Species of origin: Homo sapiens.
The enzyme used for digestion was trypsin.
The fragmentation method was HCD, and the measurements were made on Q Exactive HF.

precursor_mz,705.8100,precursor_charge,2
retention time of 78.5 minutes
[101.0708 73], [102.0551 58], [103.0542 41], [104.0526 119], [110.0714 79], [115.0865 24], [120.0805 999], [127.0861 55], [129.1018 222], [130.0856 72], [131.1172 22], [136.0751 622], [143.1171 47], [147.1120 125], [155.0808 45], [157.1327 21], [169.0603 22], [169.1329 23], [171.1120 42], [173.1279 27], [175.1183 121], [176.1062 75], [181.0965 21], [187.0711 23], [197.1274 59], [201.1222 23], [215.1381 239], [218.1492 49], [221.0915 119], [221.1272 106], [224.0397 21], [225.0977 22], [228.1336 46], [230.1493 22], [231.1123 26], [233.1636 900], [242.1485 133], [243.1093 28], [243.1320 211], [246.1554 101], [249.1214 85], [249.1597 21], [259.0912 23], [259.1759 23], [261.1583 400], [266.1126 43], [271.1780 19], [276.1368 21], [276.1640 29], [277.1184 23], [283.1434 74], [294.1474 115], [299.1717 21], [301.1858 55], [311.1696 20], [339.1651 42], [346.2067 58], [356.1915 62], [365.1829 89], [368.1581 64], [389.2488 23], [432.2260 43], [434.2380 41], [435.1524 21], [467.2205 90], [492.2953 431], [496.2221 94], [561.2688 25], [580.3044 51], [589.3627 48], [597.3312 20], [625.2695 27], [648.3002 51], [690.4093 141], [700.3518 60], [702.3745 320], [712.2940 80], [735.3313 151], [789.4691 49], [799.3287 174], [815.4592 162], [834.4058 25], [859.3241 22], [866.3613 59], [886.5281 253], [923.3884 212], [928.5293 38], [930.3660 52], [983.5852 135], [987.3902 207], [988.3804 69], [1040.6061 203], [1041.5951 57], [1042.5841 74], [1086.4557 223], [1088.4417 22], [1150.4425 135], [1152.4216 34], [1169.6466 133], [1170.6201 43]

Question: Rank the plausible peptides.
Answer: LFYGMSSEMAM(ox)K
Est. probability: 0.99

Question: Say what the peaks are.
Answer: 102.0551 (imm E), 104.0526 (imm M), 120.0805 (imm F), 129.1018 (y1-H2O), 130.0856 (y1-NH3), 136.0751 (imm Y), 147.1120 (y1), 221.0915 (internal-YG), 230.1493 (y2-CH4SO), 233.1636 (a2), 261.1583 (b2), 276.1368 (y2-H2O), 277.1184 (y2-NH3), 294.1474 (y2), 301.1858 (y3-CH4SO), 365.1829 (y3), 368.1581 (internal-FYG), 432.2260 (y4-CH4SO), 435.1524 (internal-MSSE), 496.2221 (y4), 561.2688 (y5-CH4SO), 625.2695 (y5), 648.3002 (y6-CH4SO), 712.2940 (y6), 735.3313 (y7-CH4SO), 799.3287 (y7), 923.3884 (y9-CH4SO), 930.3660 (y8), 987.3902 (y9), 1086.4557 (y10-CH4SO), 1150.4425 (y10)
Probable co-eluting peptide: LEEGPPVTTVLTR, charge 2, m/z 706.40; its peaks: 175.1183 (y1), 243.1320 (b2), 276.1640 (y2), 389.2488 (y3), 589.3627 (y5), 690.4093 (y6), 886.5281 (y8), 983.5852 (y9), 1040.6061 (y10), 1169.6466 (y11)